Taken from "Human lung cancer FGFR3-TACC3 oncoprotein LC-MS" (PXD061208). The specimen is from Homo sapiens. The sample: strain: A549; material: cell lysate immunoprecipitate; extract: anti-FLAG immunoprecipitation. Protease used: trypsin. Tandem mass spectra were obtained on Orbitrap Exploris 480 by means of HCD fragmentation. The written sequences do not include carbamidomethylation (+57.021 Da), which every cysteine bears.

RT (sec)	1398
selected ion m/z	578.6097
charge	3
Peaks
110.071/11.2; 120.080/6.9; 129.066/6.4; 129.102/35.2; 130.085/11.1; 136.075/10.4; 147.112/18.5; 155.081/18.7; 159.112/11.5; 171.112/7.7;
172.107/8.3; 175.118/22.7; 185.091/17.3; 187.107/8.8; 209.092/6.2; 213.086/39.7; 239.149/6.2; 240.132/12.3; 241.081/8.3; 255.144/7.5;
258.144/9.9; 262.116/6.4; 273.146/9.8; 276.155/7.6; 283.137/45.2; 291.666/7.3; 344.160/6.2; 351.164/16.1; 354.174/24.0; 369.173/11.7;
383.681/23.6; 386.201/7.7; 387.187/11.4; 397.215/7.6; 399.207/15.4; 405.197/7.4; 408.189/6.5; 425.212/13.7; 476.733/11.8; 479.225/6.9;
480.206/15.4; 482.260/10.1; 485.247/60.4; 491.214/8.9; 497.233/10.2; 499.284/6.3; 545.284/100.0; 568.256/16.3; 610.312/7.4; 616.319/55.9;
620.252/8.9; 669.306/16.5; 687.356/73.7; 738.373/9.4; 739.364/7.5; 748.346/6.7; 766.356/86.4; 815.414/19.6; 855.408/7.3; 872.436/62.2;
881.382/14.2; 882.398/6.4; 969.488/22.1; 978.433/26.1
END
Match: QKEIQEPDPTYEEK (99%)
Chemical formula: C75H116N18O29
Theoretical neutral mass: 1732.8156 Da
Error: -4.8 ppm
Matched intensity: 35%
Bonds covered: 10 of 13
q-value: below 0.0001
Source protein: SWI/SNF-related matrix-associated actin-dependent regulator of chromatin subfamily A member 5 (SMARCA5, O60264)
Position in protein: 70-83
Organism: Homo sapiens
Stretches of unproven order: Q1-E3, Q5-E6
Peak annotations: [(120.080, "b(2)-H2O(2+)"), (129.102, "y(1)-H2O"), (130.085, "y(1)-NH3"), (136.075, "imm Y"), (147.112, "y(1)"), (185.091, "b(3)-NH3(2+)"), (239.149, "b(2)-H2O"), (240.132, "b(2)-NH3"), (258.144, "y(2)-H2O"), (276.155, "y(2)"), (369.173, "b(3)-NH3"), (383.681, "y(6)(2+)"), (386.201, "b(3)"), (387.187, "y(3)-H2O"), (405.197, "y(3)"), (482.260, "b(4)-NH3"), (491.214, "PTYE internal"), (499.284, "b(4)"), (568.256, "y(4)"), (610.312, "b(5)-NH3"), (620.252, "PTYEE internal"), (669.306, "y(5)"), (738.373, "b(6)-H2O"), (739.364, "b(6)-NH3"), (748.346, "y(6)-H2O"), (766.356, "y(6)"), (881.382, "y(7)"), (978.433, "y(8)")]